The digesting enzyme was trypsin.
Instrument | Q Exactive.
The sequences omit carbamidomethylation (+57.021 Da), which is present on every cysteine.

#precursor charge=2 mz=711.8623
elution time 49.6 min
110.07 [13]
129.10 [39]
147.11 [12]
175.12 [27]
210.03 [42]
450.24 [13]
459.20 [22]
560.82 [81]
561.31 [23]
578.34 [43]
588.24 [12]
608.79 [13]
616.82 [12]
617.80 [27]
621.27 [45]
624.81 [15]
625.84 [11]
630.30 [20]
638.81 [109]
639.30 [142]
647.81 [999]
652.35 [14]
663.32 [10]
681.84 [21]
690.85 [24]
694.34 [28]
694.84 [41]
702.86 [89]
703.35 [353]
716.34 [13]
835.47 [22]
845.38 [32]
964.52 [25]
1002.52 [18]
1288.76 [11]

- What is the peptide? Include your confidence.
  #1 [Acetyl]-MEREKEQFRK 0.99

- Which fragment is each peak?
  147.11 y1 | 459.20 b3 | 560.82 y8²⁺ | 561.31 y4-NH3 | 578.34 y4 | 588.24 b4 | 616.82 y9-NH3²⁺ | 630.30 b9-NH3²⁺ | 638.81 b9²⁺ | 639.30 b9²⁺ iso1 | 702.86 p-H2O²⁺ | 703.35 p-NH3²⁺ | 716.34 b5 | 835.47 y6 | 845.38 b6 | 964.52 y7

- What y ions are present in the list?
  y1, y4, y6, y7 and y8.

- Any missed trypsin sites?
  Uncut after R3, K5 and R9; total 3.

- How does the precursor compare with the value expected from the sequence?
  We calculate m/z 711.8615, so the error is +1.1 ppm.